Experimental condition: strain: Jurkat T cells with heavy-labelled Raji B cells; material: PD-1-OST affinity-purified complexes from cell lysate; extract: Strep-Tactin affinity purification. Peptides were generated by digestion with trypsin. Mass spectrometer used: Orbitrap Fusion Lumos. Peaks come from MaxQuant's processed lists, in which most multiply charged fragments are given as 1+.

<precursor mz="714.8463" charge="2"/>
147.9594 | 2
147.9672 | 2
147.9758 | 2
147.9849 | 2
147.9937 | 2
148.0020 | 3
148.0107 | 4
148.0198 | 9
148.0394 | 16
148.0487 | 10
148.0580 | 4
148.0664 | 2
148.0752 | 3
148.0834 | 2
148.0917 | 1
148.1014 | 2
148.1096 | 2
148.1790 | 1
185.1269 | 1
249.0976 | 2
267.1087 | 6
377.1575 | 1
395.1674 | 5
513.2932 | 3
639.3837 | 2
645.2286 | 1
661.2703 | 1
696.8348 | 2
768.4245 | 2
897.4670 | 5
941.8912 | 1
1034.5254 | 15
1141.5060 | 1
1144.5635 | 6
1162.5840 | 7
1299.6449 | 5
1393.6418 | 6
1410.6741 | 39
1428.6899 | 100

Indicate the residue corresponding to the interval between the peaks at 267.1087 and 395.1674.
Here the gap is 128.0587, a match for glutamine (Q) with its residue mass of 128.0586.

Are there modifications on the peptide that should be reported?
Yep: a heavy SILAC label on R11.

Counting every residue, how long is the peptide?
Peptide length = 11 residues.

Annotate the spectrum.
y1+ = 185.1269 | y5+ = 639.3837 | y6+ = 768.4245 | y7+ = 897.4670 | y8+ = 1034.5254 | y9+ = 1162.5840 | y10+ = 1299.6449 | b2+ = 267.1087 | b3+ = 395.1674 | b5+ = 661.2703 | y9-H2O+ = 1144.5635 | b2-H2O+ = 249.0976 | b3-H2O+ = 377.1575 | parent+ = 1428.6899

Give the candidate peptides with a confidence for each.
EHQHEEIQNVR[Label:13C(6)15N(4)]
Estimated confidence: 0.99